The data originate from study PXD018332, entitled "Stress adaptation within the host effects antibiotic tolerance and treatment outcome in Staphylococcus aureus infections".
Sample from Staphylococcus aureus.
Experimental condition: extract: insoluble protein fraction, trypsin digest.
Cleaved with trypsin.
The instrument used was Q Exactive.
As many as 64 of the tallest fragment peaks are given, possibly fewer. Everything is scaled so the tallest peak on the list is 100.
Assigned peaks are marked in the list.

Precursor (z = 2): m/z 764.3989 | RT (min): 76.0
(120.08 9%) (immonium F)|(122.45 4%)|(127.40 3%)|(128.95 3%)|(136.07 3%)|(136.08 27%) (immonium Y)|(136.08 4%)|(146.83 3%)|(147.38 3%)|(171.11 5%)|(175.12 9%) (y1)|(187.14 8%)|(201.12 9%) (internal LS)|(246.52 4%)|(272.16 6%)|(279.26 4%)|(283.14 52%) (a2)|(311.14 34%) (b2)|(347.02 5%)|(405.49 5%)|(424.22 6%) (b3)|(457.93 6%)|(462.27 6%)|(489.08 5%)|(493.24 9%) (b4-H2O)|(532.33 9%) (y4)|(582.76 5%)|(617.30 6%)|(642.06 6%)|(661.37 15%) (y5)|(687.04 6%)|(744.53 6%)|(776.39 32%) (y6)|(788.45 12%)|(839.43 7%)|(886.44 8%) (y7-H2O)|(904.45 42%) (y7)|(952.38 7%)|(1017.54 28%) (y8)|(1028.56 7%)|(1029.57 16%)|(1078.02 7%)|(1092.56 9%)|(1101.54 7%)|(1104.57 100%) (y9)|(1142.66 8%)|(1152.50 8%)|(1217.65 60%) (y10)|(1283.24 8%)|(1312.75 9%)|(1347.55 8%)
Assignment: FYLSLQDELMIR
Certainty: almost certain, 99%
Close rivals: none in contention
Modifications: none
Molecular formula: C70H110N16O20S
Precursor mass error: +1.9 ppm
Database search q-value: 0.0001
From protein: Protein translocase subunit SecA 1 (secA1, Q99VM2)
Residues whose order the peaks leave open: F1-Y2, L9-I11